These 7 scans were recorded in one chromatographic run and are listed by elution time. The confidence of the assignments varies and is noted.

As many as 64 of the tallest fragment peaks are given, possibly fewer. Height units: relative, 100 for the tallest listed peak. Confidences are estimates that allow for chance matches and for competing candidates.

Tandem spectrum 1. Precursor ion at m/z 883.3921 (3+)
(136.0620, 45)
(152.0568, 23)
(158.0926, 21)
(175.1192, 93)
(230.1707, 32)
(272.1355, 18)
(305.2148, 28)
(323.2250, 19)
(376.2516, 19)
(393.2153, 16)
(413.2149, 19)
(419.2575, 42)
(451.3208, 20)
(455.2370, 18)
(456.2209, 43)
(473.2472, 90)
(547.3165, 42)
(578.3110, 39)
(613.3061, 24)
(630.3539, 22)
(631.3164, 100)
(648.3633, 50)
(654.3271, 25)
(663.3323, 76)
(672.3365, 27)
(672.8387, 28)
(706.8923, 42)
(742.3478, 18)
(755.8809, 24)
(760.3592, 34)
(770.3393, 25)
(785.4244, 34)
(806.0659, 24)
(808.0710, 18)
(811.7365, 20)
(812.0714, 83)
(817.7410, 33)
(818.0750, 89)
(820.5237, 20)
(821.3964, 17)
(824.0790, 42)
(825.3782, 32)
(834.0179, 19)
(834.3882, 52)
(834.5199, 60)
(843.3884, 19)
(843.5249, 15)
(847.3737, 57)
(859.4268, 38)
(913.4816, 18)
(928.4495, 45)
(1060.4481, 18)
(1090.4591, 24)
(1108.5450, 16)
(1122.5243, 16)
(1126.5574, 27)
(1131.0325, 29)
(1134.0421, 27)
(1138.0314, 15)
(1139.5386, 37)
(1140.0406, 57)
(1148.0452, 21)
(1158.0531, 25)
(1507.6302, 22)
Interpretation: [TMTpro]-NQTHQGSS[Phospho]PGSRS[Phospho]VEGTPSNR via the M+1 peak
Assignment confidence: 0.75
Not ruled out: [TMTpro]-NQTHQGS[Phospho]SPGSRS[Phospho]VEGTPSNR via the M+1 peak (0.10); [TMTpro]-NQTHQGSS[Phospho]PGS[Phospho]RSVEGTPSNR via the M+1 peak (0.05)
Ions assigned (first sequence):
(136.0620, 45) "unassigned"
(152.0568, 23) "unassigned"
(158.0926, 21) "y1-NH3"
(175.1192, 93) "y1"
(230.1707, 32) "unassigned"
(272.1355, 18) "y2-NH3"
(305.2148, 28) "intact tag"
(323.2250, 19) "unassigned"
(376.2516, 19) "unassigned"
(393.2153, 16) "b4++"
(413.2149, 19) "unassigned"
(419.2575, 42) "b1"
(451.3208, 20) "unassigned"
(455.2370, 18) "y4-H2O"
(456.2209, 43) "y4-NH3"
(473.2472, 90) "y4"
(547.3165, 42) "b2"
(578.3110, 39) "unassigned"
(613.3061, 24) "y6-H2O"
(630.3539, 22) "b3-H2O"
(631.3164, 100) "y6"
(648.3633, 50) "b3"
(654.3271, 25) "unassigned"
(663.3323, 76) "y13-H3PO4++"
(672.3365, 27) "unassigned"
(672.8387, 28) "unassigned"
(706.8923, 42) "unassigned"
(742.3478, 18) "y7-H2O"
(755.8809, 24) "unassigned"
(760.3592, 34) "y7"
(770.3393, 25) "unassigned"
(785.4244, 34) "b4"
(806.0659, 24) "unassigned"
(808.0710, 18) "unassigned"
(811.7365, 20) "unassigned"
(812.0714, 83) "unassigned"
(817.7410, 33) "unassigned"
(818.0750, 89) "unassigned"
(820.5237, 20) "unassigned"
(821.3964, 17) "unassigned"
(824.0790, 42) "unassigned"
(825.3782, 32) "unassigned"
(834.0179, 19) "unassigned"
(834.3882, 52) "unassigned"
(834.5199, 60) "unassigned"
(843.3884, 19) "unassigned"
(843.5249, 15) "unassigned"
(847.3737, 57) "unassigned"
(859.4268, 38) "y8"
(913.4816, 18) "b5"
(928.4495, 45) "y9-H3PO4"
(1060.4481, 18) "unassigned"
(1090.4591, 24) "unassigned"
(1108.5450, 16) "unassigned"
(1122.5243, 16) "unassigned"
(1126.5574, 27) "b8-H3PO4"
(1131.0325, 29) "unassigned"
(1134.0421, 27) "unassigned"
(1138.0314, 15) "unassigned"
(1139.5386, 37) "unassigned"
(1140.0406, 57) "unassigned"
(1148.0452, 21) "unassigned"
(1158.0531, 25) "unassigned"
(1507.6302, 22) "unassigned"

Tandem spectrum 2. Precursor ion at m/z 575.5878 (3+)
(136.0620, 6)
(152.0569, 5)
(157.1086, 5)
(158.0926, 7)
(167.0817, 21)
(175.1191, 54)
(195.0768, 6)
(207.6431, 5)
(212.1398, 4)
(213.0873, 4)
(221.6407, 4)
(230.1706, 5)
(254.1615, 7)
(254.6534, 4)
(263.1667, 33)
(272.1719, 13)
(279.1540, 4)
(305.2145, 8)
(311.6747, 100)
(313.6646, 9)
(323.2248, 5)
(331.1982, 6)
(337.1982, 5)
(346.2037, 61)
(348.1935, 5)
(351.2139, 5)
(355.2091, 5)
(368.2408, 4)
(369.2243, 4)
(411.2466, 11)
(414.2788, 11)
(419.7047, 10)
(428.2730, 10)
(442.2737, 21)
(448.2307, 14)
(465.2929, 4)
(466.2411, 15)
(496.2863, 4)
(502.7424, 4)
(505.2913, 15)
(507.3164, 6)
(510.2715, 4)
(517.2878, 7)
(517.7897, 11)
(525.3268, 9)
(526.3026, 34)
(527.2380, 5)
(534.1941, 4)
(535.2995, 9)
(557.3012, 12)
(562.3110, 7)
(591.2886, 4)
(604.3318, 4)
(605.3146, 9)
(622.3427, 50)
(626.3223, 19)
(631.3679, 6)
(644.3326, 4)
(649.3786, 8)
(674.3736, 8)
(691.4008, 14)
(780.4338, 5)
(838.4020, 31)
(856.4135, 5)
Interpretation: none found

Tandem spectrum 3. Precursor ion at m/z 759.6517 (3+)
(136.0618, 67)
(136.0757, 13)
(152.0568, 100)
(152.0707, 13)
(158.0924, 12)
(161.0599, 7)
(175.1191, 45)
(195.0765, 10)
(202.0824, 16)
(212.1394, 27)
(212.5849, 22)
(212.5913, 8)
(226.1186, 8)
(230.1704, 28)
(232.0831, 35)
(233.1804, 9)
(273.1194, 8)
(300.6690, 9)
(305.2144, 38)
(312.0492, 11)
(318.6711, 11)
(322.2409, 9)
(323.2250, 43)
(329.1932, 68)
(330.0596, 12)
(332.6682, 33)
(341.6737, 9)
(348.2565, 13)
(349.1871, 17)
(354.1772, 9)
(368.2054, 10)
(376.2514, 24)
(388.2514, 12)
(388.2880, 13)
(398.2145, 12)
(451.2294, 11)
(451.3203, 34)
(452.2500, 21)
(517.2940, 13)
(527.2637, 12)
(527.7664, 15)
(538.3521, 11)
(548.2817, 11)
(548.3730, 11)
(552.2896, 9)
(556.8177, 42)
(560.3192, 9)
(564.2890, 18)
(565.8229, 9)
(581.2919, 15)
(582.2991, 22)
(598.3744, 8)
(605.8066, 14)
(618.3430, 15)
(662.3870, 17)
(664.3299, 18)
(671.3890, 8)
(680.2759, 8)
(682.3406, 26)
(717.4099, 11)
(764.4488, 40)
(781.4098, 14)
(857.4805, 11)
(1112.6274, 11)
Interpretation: [TMTpro]-M[Oxidation]ETVSNASS[Phospho]SSNPSS[Phospho]PGR via the M+2 peak
Assignment confidence: 0.25
Not ruled out: [TMTpro]-M[Oxidation]ETVSNASSS[Phospho]SNPSS[Phospho]PGR via the M+2 peak (0.25); [TMTpro]-M[Oxidation]ETVSNAS[Phospho]SSSNPSS[Phospho]PGR via the M+2 peak (0.15); [TMTpro]-M[Oxidation]ETVSNASSSS[Phospho]NPSS[Phospho]PGR via the M+2 peak (0.15)
Ions assigned (first sequence):
(136.0618, 67) "unassigned"
(136.0757, 13) "unassigned"
(152.0568, 100) "unassigned"
(152.0707, 13) "unassigned"
(158.0924, 12) "y1-NH3"
(161.0599, 7) "unassigned"
(175.1191, 45) "y1"
(195.0765, 10) "unassigned"
(202.0824, 16) "unassigned"
(212.1394, 27) "unassigned"
(212.5849, 22) "unassigned"
(212.5913, 8) "unassigned"
(226.1186, 8) "unassigned"
(230.1704, 28) "unassigned"
(232.0831, 35) "unassigned"
(233.1804, 9) "unassigned"
(273.1194, 8) "SNA internal"
(300.6690, 9) "unassigned"
(305.2144, 38) "intact tag"
(312.0492, 11) "unassigned"
(318.6711, 11) "unassigned"
(322.2409, 9) "unassigned"
(323.2250, 43) "unassigned"
(329.1932, 68) "y3"
(330.0596, 12) "unassigned"
(332.6682, 33) "unassigned"
(341.6737, 9) "unassigned"
(348.2565, 13) "unassigned"
(349.1871, 17) "unassigned"
(354.1772, 9) "unassigned"
(368.2054, 10) "unassigned"
(376.2514, 24) "unassigned"
(388.2514, 12) "unassigned"
(388.2880, 13) "unassigned"
(398.2145, 12) "y4-H3PO4"
(451.2294, 11) "unassigned"
(451.3203, 34) "unassigned"
(452.2500, 21) "b1"
(517.2940, 13) "b2-CH4SO"
(527.2637, 12) "unassigned"
(527.7664, 15) "unassigned"
(538.3521, 11) "unassigned"
(548.2817, 11) "unassigned"
(548.3730, 11) "unassigned"
(552.2896, 9) "unassigned"
(556.8177, 42) "unassigned"
(560.3192, 9) "unassigned"
(564.2890, 18) "unassigned"
(565.8229, 9) "unassigned"
(581.2919, 15) "b2"
(582.2991, 22) "y6-H3PO4"
(598.3744, 8) "unassigned"
(605.8066, 14) "unassigned"
(618.3430, 15) "b3-CH4SO"
(662.3870, 17) "unassigned"
(664.3299, 18) "b3-H2O"
(671.3890, 8) "unassigned"
(680.2759, 8) "y6"
(682.3406, 26) "b3"
(717.4099, 11) "b4-CH4SO"
(764.4488, 40) "unassigned"
(781.4098, 14) "b4"
(857.4805, 11) "unassigned"
(1112.6274, 11) "unassigned"

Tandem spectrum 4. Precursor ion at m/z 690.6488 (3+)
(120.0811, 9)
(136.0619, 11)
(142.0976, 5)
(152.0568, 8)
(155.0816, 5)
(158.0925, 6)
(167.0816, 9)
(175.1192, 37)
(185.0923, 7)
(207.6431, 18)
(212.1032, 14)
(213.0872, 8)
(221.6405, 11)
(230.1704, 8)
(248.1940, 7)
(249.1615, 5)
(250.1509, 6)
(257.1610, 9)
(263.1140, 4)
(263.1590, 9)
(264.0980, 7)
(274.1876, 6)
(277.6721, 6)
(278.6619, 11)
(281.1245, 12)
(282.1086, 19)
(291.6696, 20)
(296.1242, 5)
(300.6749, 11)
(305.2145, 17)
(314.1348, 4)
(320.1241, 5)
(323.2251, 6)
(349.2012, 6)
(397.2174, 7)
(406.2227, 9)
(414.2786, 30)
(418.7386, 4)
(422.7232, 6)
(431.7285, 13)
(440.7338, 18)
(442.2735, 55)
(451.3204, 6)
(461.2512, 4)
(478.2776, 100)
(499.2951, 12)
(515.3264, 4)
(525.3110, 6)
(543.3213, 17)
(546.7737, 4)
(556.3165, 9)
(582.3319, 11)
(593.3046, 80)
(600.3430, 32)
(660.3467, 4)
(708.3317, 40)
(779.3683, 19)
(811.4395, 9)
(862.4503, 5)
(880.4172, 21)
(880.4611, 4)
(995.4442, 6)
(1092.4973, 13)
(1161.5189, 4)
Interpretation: [TMTpro]-HTGPNSPDT[Phospho]AN[Deamidated]DGFVR
Assignment confidence: 0.80
Ions assigned:
(120.0811, 9) "imm. F"
(136.0619, 11) "unassigned"
(142.0976, 5) "unassigned"
(152.0568, 8) "unassigned"
(155.0816, 5) "GP internal"
(158.0925, 6) "y1-NH3"
(167.0816, 9) "SP-H2O internal"
(175.1192, 37) "y1"
(185.0923, 7) "SP internal"
(207.6431, 18) "unassigned"
(212.1032, 14) "PN internal"
(213.0872, 8) "PD internal"
(221.6405, 11) "b1++"
(230.1704, 8) "unassigned"
(248.1940, 7) "unassigned"
(249.1615, 5) "unassigned"
(250.1509, 6) "unassigned"
(257.1610, 9) "y2-NH3"
(263.1140, 4) "unassigned"
(263.1590, 9) "b2-H2O++"
(264.0980, 7) "unassigned"
(274.1876, 6) "y2"
(277.6721, 6) "unassigned"
(278.6619, 11) "unassigned"
(281.1245, 12) "unassigned"
(282.1086, 19) "unassigned"
(291.6696, 20) "b3-H2O++"
(296.1242, 5) "unassigned"
(300.6749, 11) "b3++"
(305.2145, 17) "intact tag"
(314.1348, 4) "unassigned"
(320.1241, 5) "DGF internal"
(323.2251, 6) "unassigned"
(349.2012, 6) "b4++"
(397.2174, 7) "b5-H2O++"
(406.2227, 9) "b5++"
(414.2786, 30) "a1"
(418.7386, 4) "unassigned"
(422.7232, 6) "unassigned"
(431.7285, 13) "unassigned"
(440.7338, 18) "b6-H2O++"
(442.2735, 55) "b1"
(451.3204, 6) "unassigned"
(461.2512, 4) "y4-NH3"
(478.2776, 100) "y4"
(499.2951, 12) "unassigned"
(515.3264, 4) "a2"
(525.3110, 6) "b2-H2O"
(543.3213, 17) "b2"
(546.7737, 4) "b8-H2O++"
(556.3165, 9) "unassigned"
(582.3319, 11) "b3-H2O"
(593.3046, 80) "y5"
(600.3430, 32) "b3"
(660.3467, 4) "unassigned"
(708.3317, 40) "y6"
(779.3683, 19) "y7"
(811.4395, 9) "b5"
(862.4503, 5) "unassigned"
(880.4172, 21) "unassigned"
(880.4611, 4) "b6-H2O"
(995.4442, 6) "unassigned"
(1092.4973, 13) "unassigned"
(1161.5189, 4) "y11-H3PO4"

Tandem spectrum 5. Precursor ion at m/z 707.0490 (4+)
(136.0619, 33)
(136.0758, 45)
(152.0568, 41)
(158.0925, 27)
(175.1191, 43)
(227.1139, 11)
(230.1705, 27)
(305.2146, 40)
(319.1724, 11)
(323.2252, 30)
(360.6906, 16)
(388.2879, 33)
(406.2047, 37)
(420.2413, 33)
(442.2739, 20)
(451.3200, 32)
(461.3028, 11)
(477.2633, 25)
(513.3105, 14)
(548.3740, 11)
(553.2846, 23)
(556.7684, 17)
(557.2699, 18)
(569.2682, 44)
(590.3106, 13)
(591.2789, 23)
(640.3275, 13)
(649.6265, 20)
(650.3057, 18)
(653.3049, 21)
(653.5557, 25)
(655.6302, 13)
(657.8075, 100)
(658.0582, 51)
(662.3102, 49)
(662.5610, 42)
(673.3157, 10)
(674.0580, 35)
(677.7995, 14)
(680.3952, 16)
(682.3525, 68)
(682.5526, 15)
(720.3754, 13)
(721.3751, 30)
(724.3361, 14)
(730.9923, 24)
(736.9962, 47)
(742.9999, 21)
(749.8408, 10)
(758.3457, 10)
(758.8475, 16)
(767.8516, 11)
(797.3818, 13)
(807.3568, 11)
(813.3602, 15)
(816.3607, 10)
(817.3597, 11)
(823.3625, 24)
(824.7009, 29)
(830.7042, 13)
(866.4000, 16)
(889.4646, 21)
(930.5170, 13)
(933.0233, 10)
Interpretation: [TMTpro]-DGYGGSRDS[Phospho]YSSSRS[Phospho]DLYSSGR via the M+2 peak
Assignment confidence: 0.40
Not ruled out: [TMTpro]-DGYGGSRDS[Phospho]YSS[Phospho]SRSDLYSSGR via the M+2 peak (0.05); [TMTpro]-DGYGGSRDS[Phospho]YSSS[Phospho]RSDLYSSGR via the M+2 peak (0.05); [TMTpro]-DGYGGS[Phospho]RDSYSSSRS[Phospho]DLYSSGR via the M+2 peak (0.05)
Ions assigned (first sequence):
(136.0619, 33) "unassigned"
(136.0758, 45) "imm. Y"
(152.0568, 41) "unassigned"
(158.0925, 27) "y1-NH3"
(175.1191, 43) "y1"
(227.1139, 11) "unassigned"
(230.1705, 27) "unassigned"
(305.2146, 40) "intact tag"
(319.1724, 11) "y3"
(323.2252, 30) "unassigned"
(360.6906, 16) "unassigned"
(388.2879, 33) "unassigned"
(406.2047, 37) "y4"
(420.2413, 33) "b1"
(442.2739, 20) "unassigned"
(451.3200, 32) "unassigned"
(461.3028, 11) "unassigned"
(477.2633, 25) "b2"
(513.3105, 14) "unassigned"
(548.3740, 11) "unassigned"
(553.2846, 23) "unassigned"
(556.7684, 17) "b8++"
(557.2699, 18) "b8++ isotope"
(569.2682, 44) "y5"
(590.3106, 13) "unassigned"
(591.2789, 23) "b9-H3PO4++"
(640.3275, 13) "b3"
(649.6265, 20) "unassigned"
(650.3057, 18) "unassigned"
(653.3049, 21) "unassigned"
(653.5557, 25) "unassigned"
(655.6302, 13) "unassigned"
(657.8075, 100) "unassigned"
(658.0582, 51) "unassigned"
(662.3102, 49) "unassigned"
(662.5610, 42) "unassigned"
(673.3157, 10) "unassigned"
(674.0580, 35) "unassigned"
(677.7995, 14) "unassigned"
(680.3952, 16) "unassigned"
(682.3525, 68) "y6"
(682.5526, 15) "unassigned"
(720.3754, 13) "unassigned"
(721.3751, 30) "unassigned"
(724.3361, 14) "unassigned"
(730.9923, 24) "unassigned"
(736.9962, 47) "unassigned"
(742.9999, 21) "unassigned"
(749.8408, 10) "unassigned"
(758.3457, 10) "unassigned"
(758.8475, 16) "unassigned"
(767.8516, 11) "unassigned"
(797.3818, 13) "y7"
(807.3568, 11) "unassigned"
(813.3602, 15) "unassigned"
(816.3607, 10) "unassigned"
(817.3597, 11) "unassigned"
(823.3625, 24) "unassigned"
(824.7009, 29) "unassigned"
(830.7042, 13) "unassigned"
(866.4000, 16) "y8-H3PO4"
(889.4646, 21) "unassigned"
(930.5170, 13) "unassigned"
(933.0233, 10) "unassigned"

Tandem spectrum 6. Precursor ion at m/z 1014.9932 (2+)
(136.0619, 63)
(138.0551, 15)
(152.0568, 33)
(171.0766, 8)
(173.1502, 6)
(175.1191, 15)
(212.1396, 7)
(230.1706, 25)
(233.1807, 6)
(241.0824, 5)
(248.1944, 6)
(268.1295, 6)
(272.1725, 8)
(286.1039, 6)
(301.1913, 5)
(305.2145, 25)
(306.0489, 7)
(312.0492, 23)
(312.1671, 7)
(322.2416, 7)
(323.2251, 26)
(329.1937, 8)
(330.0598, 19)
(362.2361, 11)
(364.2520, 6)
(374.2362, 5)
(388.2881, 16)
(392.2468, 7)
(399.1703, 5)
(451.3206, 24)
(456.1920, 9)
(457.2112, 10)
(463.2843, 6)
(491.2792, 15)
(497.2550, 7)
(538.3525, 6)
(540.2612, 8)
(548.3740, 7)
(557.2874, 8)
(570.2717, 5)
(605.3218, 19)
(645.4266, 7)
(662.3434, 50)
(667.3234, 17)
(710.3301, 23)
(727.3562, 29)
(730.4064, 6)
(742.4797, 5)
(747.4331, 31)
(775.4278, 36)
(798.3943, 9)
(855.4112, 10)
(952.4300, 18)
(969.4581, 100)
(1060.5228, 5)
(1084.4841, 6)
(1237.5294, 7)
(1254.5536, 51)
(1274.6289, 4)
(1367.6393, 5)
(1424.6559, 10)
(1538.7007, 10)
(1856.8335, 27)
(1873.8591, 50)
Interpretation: [TMTpro]-GENGLP[Oxidation]GDNGAP[Oxidation]GPMGPR
Assignment confidence: 0.70
Ions assigned:
(136.0619, 63) "unassigned"
(138.0551, 15) "unassigned"
(152.0568, 33) "unassigned"
(171.0766, 8) "P[Oxidation]G internal"
(173.1502, 6) "unassigned"
(175.1191, 15) "y1"
(212.1396, 7) "unassigned"
(230.1706, 25) "unassigned"
(233.1807, 6) "unassigned"
(241.0824, 5) "unassigned"
(248.1944, 6) "unassigned"
(268.1295, 6) "P[Oxidation]GP internal"
(272.1725, 8) "y2"
(286.1039, 6) "P[Oxidation]GD internal"
(301.1913, 5) "unassigned"
(305.2145, 25) "intact tag"
(306.0489, 7) "unassigned"
(312.0492, 23) "unassigned"
(312.1671, 7) "y3-NH3"
(322.2416, 7) "unassigned"
(323.2251, 26) "unassigned"
(329.1937, 8) "y3"
(330.0598, 19) "unassigned"
(362.2361, 11) "b1"
(364.2520, 6) "unassigned"
(374.2362, 5) "unassigned"
(388.2881, 16) "unassigned"
(392.2468, 7) "unassigned"
(399.1703, 5) "P[Oxidation]GPM internal"
(451.3206, 24) "unassigned"
(456.1920, 9) "P[Oxidation]GPMG internal"
(457.2112, 10) "unassigned"
(463.2843, 6) "a2"
(491.2792, 15) "b2"
(497.2550, 7) "unassigned"
(538.3525, 6) "unassigned"
(540.2612, 8) "y5-NH3"
(548.3740, 7) "unassigned"
(557.2874, 8) "y5"
(570.2717, 5) "unassigned"
(605.3218, 19) "b3"
(645.4266, 7) "unassigned"
(662.3434, 50) "b4"
(667.3234, 17) "unassigned"
(710.3301, 23) "y7-NH3"
(727.3562, 29) "y7"
(730.4064, 6) "unassigned"
(742.4797, 5) "unassigned"
(747.4331, 31) "a5"
(775.4278, 36) "b5"
(798.3943, 9) "y8"
(855.4112, 10) "y9"
(952.4300, 18) "y10-NH3"
(969.4581, 100) "y10"
(1060.5228, 5) "b8"
(1084.4841, 6) "y11"
(1237.5294, 7) "y13-NH3"
(1254.5536, 51) "y13"
(1274.6289, 4) "unassigned"
(1367.6393, 5) "y14"
(1424.6559, 10) "y15"
(1538.7007, 10) "y16"
(1856.8335, 27) "unassigned"
(1873.8591, 50) "unassigned"

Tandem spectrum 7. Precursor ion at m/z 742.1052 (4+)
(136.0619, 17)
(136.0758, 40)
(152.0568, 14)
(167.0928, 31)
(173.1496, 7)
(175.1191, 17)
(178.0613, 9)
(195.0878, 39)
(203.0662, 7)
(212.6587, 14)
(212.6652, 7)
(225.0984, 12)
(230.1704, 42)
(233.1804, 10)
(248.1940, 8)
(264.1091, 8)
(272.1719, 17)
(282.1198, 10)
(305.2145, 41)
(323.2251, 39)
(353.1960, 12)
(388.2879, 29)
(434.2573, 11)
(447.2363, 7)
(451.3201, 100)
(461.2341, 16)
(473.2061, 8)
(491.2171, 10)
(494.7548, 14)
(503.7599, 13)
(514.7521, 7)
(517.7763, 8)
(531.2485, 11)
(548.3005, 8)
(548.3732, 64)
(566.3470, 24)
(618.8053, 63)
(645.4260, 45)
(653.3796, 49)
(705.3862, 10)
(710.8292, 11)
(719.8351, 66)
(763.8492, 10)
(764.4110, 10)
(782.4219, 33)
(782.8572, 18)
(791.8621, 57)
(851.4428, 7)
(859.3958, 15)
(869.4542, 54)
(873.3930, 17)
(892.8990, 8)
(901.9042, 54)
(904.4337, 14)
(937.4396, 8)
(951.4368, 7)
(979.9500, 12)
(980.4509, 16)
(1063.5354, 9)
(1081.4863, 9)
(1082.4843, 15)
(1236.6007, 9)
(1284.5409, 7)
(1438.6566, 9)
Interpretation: [TMTpro]-ERDSELSDSDSGYGVGHSESDK[TMTpro] via the M+1 peak
Assignment confidence: 0.99
Bond coverage: 16 of 21
Residues the ladder does not order: R2-D3, S4-E5, S7-D8, S9-D10, S11-G12
Ions assigned:
(136.0619, 17) "unassigned"
(136.0758, 40) "imm. Y"
(152.0568, 14) "unassigned"
(167.0928, 31) "GH-CO internal"
(173.1496, 7) "unassigned"
(175.1191, 17) "unassigned"
(178.0613, 9) "unassigned"
(195.0878, 39) "GH internal"
(203.0662, 7) "DS internal"
(212.6587, 14) "unassigned"
(212.6652, 7) "unassigned"
(225.0984, 12) "HS internal"
(230.1704, 42) "unassigned"
(233.1804, 10) "unassigned"
(248.1940, 8) "unassigned"
(264.1091, 8) "GHS-H2O internal"
(272.1719, 17) "unassigned"
(282.1198, 10) "GHS internal"
(305.2145, 41) "intact tag"
(323.2251, 39) "unassigned"
(353.1960, 12) "b3++"
(388.2879, 29) "unassigned"
(434.2573, 11) "b1"
(447.2363, 7) "unassigned"
(451.3201, 100) "y1"
(461.2341, 16) "b5++"
(473.2061, 8) "unassigned"
(491.2171, 10) "unassigned"
(494.7548, 14) "y6-H2O++"
(503.7599, 13) "y6++"
(514.7521, 7) "unassigned"
(517.7763, 8) "b6++"
(531.2485, 11) "unassigned"
(548.3005, 8) "unassigned"
(548.3732, 64) "unassigned"
(566.3470, 24) "y2"
(618.8053, 63) "b8++"
(645.4260, 45) "unassigned"
(653.3796, 49) "y3"
(705.3862, 10) "b3"
(710.8292, 11) "b10-H2O++"
(719.8351, 66) "b10++"
(763.8492, 10) "unassigned"
(764.4110, 10) "y4-H2O"
(782.4219, 33) "y4"
(782.8572, 18) "b12-H2O++"
(791.8621, 57) "b12++"
(851.4428, 7) "y5-H2O"
(859.3958, 15) "unassigned"
(869.4542, 54) "y5"
(873.3930, 17) "b13++"
(892.8990, 8) "b14-H2O++"
(901.9042, 54) "b14++"
(904.4337, 14) "b5-NH3"
(937.4396, 8) "unassigned"
(951.4368, 7) "b15++"
(979.9500, 12) "b16++"
(980.4509, 16) "b16++ isotope"
(1063.5354, 9) "y7"
(1081.4863, 9) "unassigned"
(1082.4843, 15) "unassigned"
(1236.6007, 9) "b8"
(1284.5409, 7) "unassigned"
(1438.6566, 9) "b10"

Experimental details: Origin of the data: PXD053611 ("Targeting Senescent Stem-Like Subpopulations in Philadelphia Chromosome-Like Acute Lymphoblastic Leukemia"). Source organism: Mus musculus. Sample details: run type: fraction series; material: leukemia cells from xenograft; health: CRLF2-rearranged Ph-like B-cell acute lymphoblastic leukemia; treatment: ruxolitinib in vivo; extract: TiO2 phosphopeptide enrichment; mixed channels: ruxolitinib 0, 3, 7, 28, 56 days in two xenograft models; fraction: 11. Digest: trypsin. Acquisition details: instrument Q Exactive HF, fragmentation HCD.